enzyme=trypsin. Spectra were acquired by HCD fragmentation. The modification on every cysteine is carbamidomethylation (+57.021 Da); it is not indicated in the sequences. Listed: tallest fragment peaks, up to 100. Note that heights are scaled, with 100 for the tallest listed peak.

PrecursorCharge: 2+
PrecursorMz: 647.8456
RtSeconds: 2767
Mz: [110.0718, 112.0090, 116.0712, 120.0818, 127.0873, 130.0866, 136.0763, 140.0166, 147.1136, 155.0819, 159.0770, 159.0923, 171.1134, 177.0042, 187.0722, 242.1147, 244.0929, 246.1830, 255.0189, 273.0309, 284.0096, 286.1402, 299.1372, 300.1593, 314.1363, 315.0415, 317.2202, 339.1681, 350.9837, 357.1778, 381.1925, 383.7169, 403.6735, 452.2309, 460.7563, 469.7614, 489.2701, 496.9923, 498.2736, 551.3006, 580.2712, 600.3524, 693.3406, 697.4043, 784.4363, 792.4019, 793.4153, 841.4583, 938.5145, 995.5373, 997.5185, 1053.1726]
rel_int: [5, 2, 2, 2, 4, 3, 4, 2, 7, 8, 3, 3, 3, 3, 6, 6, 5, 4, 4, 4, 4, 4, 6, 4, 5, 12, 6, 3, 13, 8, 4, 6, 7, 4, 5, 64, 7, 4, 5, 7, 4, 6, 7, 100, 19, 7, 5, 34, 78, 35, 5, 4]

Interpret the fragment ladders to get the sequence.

A neutral mass of 1293.677 Da follows from the precursor at m/z 647.8456 with charge 2+.

Beginning at water plus a proton (19.018), read the y ions from the C-terminus:
y1 147.1136: +128.0958 = K
y2 246.1830: +99.0694 = V
y3 317.2202: +71.0372 = A
y5 600.3524: +283.1322 = tentatively P + W, order unknown
y6 697.4043: +97.0519 = P
y7 784.4363: +87.0320 = S
y8 841.4583: +57.0220 = G
y9 938.5145: +97.0562 = P
y10 995.5373: +57.0228 = G
Beyond the last y ion, up to the whole peptide (MH+): 299.15 = tentatively L/I + W, order unknown

The b series goes from the N-terminus, and its starting value is a proton (1.007):
b(n) 187.0722: +186.0649 = tentatively W, or A + D, or E + G, order unknown
b(n) 300.1593: +113.0871 = L/I
b(n) 357.1778: +57.0185 = G
b(n) 792.4019: +435.2241 = a stretch that the mass alone does not identify

Between the cleavages of b 792.4019 and y 600.3524, by the precursor mass: 97.06 = P
Between the cleavages of b 792.4019 and y 317.2202, by the precursor mass: 186.07 = W

Combined: [186.0649]LGPGSPPWAVK. These steps give only the mass of each gap. Each L may be isoleucine.

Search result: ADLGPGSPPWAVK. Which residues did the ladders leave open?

186.0649 = AD (calculated 186.064)
The whole peptide comes to 1293.672 Da, against 1293.677 measured.

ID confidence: 99%
Ion assignments: 697.4043 [y6], 938.5145 [y9], 469.7614 [y9(2+)], 995.5373 [y10], 841.4583 [y8], 784.4363 [y7], 155.0819 [GP internal], 357.1778 [b4], 147.1136 [y1], 551.3006 [PPWAV internal], 489.2701 [y10-H2O(2+)], 792.4019 [b9], 317.2202 [y3], 242.1147 [PGS internal], 600.3524 [y5], 187.0722 [b2], 383.7169 [y7-H2O(2+)], 299.1372 [GPGS internal], 498.2736 [y10(2+)], 460.7563 [y9-H2O(2+)], 246.1830 [y2], 452.2309 [PPWA internal], 127.0873 [GP-CO internal], 580.2712 [b7-H2O], 286.1402 [DLG internal], 381.1925 [PPW internal], 300.1593 [b3], 130.0866 [y1-NH3], 339.1681 [b4-H2O], 159.0770 [a2], 171.1134 [LG internal], 159.0923 [imm. W]